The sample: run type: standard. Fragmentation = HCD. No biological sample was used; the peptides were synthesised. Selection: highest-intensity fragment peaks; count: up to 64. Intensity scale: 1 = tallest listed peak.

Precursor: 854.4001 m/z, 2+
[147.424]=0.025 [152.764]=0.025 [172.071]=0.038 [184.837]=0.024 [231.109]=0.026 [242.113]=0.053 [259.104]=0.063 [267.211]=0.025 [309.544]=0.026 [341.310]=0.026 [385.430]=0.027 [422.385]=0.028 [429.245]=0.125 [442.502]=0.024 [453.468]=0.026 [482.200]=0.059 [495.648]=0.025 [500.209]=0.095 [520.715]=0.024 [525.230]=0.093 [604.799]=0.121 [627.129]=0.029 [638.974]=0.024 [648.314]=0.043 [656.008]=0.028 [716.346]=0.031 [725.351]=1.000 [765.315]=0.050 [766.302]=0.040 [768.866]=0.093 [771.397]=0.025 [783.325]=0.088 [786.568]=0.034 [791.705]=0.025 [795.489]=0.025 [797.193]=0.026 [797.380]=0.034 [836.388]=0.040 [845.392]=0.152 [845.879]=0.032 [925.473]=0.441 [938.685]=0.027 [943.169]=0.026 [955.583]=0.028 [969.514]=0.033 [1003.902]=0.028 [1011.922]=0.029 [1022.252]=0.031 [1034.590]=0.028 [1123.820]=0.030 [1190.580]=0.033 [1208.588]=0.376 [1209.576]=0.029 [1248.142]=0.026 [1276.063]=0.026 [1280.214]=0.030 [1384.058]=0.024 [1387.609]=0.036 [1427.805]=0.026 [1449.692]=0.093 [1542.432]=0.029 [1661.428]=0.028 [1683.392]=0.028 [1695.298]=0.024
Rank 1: NGSPGSPGEPGPSGTPGQK
Certainty: probable
Mass error: -0.2 ppm
Explained intensity: 74%
Backbone bonds with an ion: 8 of 18
Observed mass: 1706.786 Da
Stretches of unproven order: P4-G5, P7-E9, P10-G11, P12-T15, P16-K19
Ion assignments:
ion	m/z
b2	172.071
a3	231.109
int GSP	242.113
b3	259.104
y4	429.245
b6-H2O	482.200
b6	500.209
int PGSPGE	525.230
y13^2+	604.799
y14^2+	648.314
y16-H2O^2+	716.346
y16^2+	725.351
b9-H2O	765.315
b9-NH3	766.302
y17^2+	768.866
y8	771.397
b9	783.325
y18^2+	797.380
prec-H2O^2+	845.392
prec-NH3^2+	845.879
y10	925.473
y13-H2O	1190.580
y13	1208.588
y16	1449.692